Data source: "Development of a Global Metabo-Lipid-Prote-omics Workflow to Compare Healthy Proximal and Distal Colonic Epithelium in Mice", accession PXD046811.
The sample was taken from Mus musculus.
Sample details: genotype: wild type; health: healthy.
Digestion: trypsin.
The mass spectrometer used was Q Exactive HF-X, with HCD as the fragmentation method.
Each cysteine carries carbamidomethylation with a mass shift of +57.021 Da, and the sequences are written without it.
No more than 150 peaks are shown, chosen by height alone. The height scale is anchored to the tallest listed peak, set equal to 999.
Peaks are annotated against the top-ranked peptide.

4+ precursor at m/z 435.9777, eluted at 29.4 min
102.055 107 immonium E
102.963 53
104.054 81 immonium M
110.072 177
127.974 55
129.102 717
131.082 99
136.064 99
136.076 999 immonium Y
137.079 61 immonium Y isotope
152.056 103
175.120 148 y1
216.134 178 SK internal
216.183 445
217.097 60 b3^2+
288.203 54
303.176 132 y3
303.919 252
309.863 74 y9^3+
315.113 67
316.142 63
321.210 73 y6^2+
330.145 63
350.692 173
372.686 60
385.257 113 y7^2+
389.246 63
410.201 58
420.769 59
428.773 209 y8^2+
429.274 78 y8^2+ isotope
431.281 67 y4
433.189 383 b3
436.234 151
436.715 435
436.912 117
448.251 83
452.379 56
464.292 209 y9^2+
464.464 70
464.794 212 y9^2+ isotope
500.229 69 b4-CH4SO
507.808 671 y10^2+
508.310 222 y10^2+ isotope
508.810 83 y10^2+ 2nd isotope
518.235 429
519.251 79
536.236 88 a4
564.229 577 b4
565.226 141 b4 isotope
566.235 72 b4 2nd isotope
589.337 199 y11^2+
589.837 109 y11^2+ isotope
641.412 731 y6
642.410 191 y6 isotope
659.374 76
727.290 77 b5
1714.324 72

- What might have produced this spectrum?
  M[Oxidation]REMYSASKPLKGAR (prob. 95%)

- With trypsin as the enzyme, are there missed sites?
  2; cleavage was missed after R2 and K12.

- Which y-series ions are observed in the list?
  y1, y3, y4, y6, y7, y8, y9, y10 and y11.

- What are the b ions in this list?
  b3, b4 and b5.